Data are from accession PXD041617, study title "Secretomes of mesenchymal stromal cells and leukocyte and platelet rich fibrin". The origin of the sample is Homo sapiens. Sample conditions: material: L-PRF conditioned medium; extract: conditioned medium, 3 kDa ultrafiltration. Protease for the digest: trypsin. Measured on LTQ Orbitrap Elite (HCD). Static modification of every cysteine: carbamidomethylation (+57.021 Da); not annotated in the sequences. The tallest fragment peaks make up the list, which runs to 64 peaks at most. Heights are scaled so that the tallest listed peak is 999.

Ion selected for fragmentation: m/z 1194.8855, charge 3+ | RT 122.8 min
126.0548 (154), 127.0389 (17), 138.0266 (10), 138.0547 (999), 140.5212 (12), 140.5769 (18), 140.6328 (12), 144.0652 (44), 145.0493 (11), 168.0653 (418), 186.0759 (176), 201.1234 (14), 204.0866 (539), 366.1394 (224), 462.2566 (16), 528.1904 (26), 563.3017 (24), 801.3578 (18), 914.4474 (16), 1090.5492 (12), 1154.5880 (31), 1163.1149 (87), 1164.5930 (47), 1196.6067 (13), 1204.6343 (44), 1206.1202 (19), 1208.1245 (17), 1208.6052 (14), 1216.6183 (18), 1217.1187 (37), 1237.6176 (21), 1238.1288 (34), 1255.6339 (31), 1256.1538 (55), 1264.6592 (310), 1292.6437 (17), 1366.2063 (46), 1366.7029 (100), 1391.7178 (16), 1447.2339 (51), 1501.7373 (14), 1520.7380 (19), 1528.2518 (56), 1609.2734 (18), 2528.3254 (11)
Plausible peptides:
  DLQSLEDILHQVEN[Glycan:HexNAc3Hex4]KTSEVK	0.90
Modifications: an N-glycan of composition HexNAc3Hex4 on N14
Chemical formula: C147H244N30O72
Share of listed intensity explained: 79%
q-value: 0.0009
Source protein: Fibrinogen gamma chain (FGG, P02679)
Organism: Homo sapiens
Neutral mass: 3581.635 Da
Labelled peaks: 462.2566 [y4]; 563.3017 [y5]; 801.3578 [b7]; 914.4474 [b8]; 1164.5930 [b10]; 1292.6437 [b11]; 1391.7178 [b12]; 1520.7380 [b13]; 201.1234 [a2]; 1264.6592 [a11]; 138.0547 [HexNAc fragment oxonium]; 144.0652 [HexNAc fragment oxonium]; 168.0653 [HexNAc-2H2O oxonium]; 186.0759 [HexNAc-H2O oxonium]; 204.0866 [HexNAc oxonium]; 366.1394 [HexHexNAc oxonium]; 528.1904 [Hex2HexNAc oxonium]; 1163.1149 [Y0(2+)]; 1528.2518 [Y4(2+)]; 1609.2734 [Y5(2+)]